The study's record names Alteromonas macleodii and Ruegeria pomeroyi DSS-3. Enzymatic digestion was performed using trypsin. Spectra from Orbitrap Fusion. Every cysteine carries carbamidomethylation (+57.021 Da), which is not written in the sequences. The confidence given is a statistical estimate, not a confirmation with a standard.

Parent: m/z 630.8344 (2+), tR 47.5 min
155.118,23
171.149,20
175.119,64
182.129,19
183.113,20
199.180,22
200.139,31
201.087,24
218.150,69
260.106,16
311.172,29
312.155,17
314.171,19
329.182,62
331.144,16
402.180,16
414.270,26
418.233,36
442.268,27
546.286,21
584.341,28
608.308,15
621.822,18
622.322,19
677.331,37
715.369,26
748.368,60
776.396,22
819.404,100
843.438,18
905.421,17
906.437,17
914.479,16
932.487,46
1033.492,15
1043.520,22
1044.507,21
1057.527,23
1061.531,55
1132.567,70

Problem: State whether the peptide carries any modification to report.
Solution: No, there is none to report.

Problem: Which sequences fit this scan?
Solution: KAEIAAMQAEAK, almost certain

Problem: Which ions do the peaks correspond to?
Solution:
182.129 → b2-H2O
183.113 → b2-NH3
200.139 → b2
201.087 → internal AE
218.150 → y2
260.106 → internal MQ
311.172 → b3-H2O
312.155 → b3-NH3
314.171 → internal AEI
329.182 → b3
331.144 → internal AMQ
402.180 → internal AAMQ
414.270 → a4
418.233 → y4
442.268 → b4
546.286 → y5
584.341 → b6
622.322 → precursor-NH3(2+)
677.331 → y6
748.368 → y7
819.404 → y8
843.438 → b8
914.479 → b9
932.487 → y9
1043.520 → b10
1044.507 → y10-NH3
1061.531 → y10
1132.567 → y11

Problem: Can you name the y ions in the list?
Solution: y2, y4, y5, y6, y7, y8, y9, y10 and y11.

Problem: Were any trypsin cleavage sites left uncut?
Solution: Yes; the enzyme missed 1, after K1.

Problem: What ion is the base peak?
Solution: mz=819.404; ion=y8; description=the last 8 residues (AAMQAEAK), charge 1+

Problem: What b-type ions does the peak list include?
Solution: b2, b3, b4, b6, b8, b9 and b10.